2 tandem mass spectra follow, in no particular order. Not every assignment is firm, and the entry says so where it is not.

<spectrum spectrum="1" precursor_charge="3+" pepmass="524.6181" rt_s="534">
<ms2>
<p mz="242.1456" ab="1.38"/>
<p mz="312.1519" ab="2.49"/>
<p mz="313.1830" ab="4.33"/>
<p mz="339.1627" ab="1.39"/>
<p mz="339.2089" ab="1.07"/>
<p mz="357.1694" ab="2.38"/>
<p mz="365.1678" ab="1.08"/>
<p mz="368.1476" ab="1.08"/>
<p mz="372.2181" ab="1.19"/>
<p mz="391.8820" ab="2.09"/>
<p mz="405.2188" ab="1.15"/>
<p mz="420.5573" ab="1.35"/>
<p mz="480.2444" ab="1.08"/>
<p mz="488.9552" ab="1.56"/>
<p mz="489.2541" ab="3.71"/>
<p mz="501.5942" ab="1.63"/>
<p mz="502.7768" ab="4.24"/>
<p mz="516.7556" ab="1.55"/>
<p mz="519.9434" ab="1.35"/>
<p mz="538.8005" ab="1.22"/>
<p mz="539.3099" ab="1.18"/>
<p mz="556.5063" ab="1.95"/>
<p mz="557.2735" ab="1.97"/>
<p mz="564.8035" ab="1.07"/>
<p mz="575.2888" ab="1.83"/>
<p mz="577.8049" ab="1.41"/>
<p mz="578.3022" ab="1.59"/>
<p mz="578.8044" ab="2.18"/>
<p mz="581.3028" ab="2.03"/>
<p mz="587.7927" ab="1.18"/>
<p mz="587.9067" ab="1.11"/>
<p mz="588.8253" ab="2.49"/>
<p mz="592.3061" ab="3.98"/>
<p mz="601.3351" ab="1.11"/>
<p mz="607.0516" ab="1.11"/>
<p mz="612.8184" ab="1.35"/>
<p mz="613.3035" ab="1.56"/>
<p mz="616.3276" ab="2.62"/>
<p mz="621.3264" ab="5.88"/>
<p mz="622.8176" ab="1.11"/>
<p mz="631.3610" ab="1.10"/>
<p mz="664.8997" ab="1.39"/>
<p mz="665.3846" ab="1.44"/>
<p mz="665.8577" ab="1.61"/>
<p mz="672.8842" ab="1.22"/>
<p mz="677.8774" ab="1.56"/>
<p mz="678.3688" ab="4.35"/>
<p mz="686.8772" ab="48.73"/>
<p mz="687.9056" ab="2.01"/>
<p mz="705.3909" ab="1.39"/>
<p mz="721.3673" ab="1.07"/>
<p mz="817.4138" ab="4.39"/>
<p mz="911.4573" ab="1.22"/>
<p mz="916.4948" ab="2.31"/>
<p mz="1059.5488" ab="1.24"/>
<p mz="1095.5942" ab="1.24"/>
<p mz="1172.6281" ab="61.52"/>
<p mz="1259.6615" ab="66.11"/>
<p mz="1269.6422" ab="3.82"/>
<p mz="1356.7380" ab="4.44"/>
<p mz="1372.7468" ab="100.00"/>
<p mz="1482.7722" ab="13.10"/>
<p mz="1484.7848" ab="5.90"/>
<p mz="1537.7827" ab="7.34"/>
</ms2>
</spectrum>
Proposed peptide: no peptide assigned
Precursor neutral mass: 1570.832 Da

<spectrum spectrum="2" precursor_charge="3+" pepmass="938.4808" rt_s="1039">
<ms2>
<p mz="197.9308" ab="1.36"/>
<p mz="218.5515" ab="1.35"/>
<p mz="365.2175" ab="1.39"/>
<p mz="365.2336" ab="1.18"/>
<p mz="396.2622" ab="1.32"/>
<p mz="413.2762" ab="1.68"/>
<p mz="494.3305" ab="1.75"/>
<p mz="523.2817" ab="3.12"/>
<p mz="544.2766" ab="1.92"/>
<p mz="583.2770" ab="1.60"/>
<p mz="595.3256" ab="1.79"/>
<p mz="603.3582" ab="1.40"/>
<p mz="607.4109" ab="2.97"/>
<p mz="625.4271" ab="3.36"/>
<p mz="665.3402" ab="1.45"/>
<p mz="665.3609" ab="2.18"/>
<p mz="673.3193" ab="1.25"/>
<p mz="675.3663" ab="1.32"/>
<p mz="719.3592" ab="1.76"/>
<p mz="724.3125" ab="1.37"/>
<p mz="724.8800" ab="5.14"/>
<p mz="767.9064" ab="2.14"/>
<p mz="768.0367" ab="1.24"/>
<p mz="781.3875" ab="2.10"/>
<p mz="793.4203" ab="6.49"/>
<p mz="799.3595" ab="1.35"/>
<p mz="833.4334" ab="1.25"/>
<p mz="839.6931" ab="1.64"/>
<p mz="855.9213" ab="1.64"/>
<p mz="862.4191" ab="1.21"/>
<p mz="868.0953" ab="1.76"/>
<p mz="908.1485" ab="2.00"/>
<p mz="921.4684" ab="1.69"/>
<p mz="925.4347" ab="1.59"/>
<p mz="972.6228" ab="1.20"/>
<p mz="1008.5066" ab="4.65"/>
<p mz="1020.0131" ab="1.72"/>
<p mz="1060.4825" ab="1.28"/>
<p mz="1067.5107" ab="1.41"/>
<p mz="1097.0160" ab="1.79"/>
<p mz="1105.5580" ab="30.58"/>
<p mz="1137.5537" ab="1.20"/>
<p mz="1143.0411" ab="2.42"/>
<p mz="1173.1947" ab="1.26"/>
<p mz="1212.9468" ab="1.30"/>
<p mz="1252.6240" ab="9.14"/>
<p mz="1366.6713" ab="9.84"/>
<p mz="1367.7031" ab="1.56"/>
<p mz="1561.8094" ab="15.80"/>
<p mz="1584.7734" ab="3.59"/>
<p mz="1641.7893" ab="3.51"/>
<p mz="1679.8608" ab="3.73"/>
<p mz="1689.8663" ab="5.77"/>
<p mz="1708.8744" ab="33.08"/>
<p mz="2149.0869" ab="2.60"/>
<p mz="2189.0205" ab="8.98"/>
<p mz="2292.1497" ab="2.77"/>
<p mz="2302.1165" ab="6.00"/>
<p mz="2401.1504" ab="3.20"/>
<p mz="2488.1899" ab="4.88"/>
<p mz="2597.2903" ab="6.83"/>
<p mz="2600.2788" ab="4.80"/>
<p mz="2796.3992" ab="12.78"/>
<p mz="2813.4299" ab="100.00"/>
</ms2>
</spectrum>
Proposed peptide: VLLSVLGN[Ammonia-loss]HQGAGFANFPSQQAASAFAK - 45%; VLLSVLGNHQ[Ammonia-loss]GAGFANFPSQQAASAFAK - 25%
Too few site-determining ions to place the modification firmly.
Precursor neutral mass: 2812.421 Da
Marked peaks (top candidate):
* 2813.4299 = precursor+
* 1708.8744 = b17+
* 1105.5580 = y11+
* 1561.8094 = b16+
* 1366.6713 = y13+
* 1252.6240 = y12+
* 2189.0205 = y22+
* 793.4203 = y8+
* 2302.1165 = y23+
* 2488.1899 = y25+
* 1008.5066 = y10+
* 1584.7734 = y15+
* 1641.7893 = y16+
* 625.4271 = b6+
* 2401.1504 = y24+
* 523.2817 = y5+
* 607.4109 = b6-H2O+
* 2149.0869 = b21+
* 1143.0411 = y23-NH3++
* 665.3609 = y7+
* 544.2766 = y11-H2O++
* 719.3592 = y14++
* 494.3305 = b5-H2O+
* 921.4684 = y9+
* 413.2762 = b4+
* 365.2175 = y3+
* 1137.5537 = b23-NH3++

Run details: Cleavage enzyme: trypsin. Fragmentation by CID; spectra measured on timsTOF Pro.